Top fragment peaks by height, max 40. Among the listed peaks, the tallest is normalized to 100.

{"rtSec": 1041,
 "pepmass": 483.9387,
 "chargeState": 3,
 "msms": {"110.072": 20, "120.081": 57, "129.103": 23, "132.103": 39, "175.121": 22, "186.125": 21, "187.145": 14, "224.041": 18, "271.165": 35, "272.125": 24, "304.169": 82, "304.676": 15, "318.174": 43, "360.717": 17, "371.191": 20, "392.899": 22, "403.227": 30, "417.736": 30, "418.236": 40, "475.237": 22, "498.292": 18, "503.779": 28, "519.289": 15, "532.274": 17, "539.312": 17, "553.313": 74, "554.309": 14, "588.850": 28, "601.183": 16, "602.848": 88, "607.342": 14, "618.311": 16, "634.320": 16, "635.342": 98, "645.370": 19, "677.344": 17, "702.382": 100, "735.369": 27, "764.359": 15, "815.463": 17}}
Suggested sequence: NLRNHLGLIDER
Assignment confidence: fairly confident
Modified residues: none
Calculated mass: 1448.7848 Da
Backbone bonds with an ion: 5 of 11
Neutral mass: 1448.794 Da
Residues whose order the peaks leave open: N1-H5, I9-E11
Peak identities:
| m/z | ion |
|---|---|
| 110.072 | imm(H) |
| 175.121 | y_1+ |
| 318.174 | b_5++ |
| 403.227 | b_7++ |
| 532.274 | y_4+ |
| 607.342 | a_5+ |
| 618.311 | b_5-NH3+ |
| 635.342 | b_5+ |
| 702.382 | y_6+ |
| 815.463 | y_7+ |

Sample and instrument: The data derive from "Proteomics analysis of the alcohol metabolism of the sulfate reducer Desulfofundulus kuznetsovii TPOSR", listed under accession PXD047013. Sample organism: Desulfofundulus sp. TPOSR. Sample details: strain: TPOSR (DSM 110707); genome: GCF_011393055.1; material: cells; treatment: methanol (20 mM) as electron donor; time: mid-exponential phase. Peptides were generated by digestion with trypsin. Run on Orbitrap Exploris 480, fragmented with HCD.